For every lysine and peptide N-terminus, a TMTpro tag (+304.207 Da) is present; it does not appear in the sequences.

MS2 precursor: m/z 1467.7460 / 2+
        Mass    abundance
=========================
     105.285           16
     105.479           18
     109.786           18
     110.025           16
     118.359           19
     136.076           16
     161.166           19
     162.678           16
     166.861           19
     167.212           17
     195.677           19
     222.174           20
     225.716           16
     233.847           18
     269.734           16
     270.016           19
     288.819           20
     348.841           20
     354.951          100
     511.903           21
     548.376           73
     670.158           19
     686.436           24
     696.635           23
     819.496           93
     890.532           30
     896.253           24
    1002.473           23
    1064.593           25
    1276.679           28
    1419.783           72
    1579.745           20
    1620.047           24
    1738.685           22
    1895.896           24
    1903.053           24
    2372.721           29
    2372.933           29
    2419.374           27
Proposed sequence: SASSYSDIEEIATPDSSAPSSPK (90%)
Modifications: only the fixed ones
Chemical formula: C113[13C]14H202N26[15N]4O48
Theoretical neutral mass: 2933.4639 Da
Intensity explained: 27%
Cleavages seen: 6 of 22
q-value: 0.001
From protein: Neuron navigator 1 (Nav1, Q8CH77)
Position in protein: 1231-1253
Taxon: Mus musculus
Order not shown by the fragments: S1-D7, I8-T13, P14-D15, P19-S21, P22-K23
Matched peaks: 819.496 = y5, 548.376 = y2, 890.532 = y6, 1276.679 = y10, 1064.593 = y8, 1002.473 = b7, 136.076 = Imm-Y

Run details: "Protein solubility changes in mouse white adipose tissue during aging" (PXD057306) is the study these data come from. Derived from Mus musculus. Recorded for this sample: run type: fraction series; material: white adipose tissue; fraction: basic pH reverse phase fraction 19. Enzyme: trypsin. Mass spectrometer Q Exactive HF, fragmentation HCD.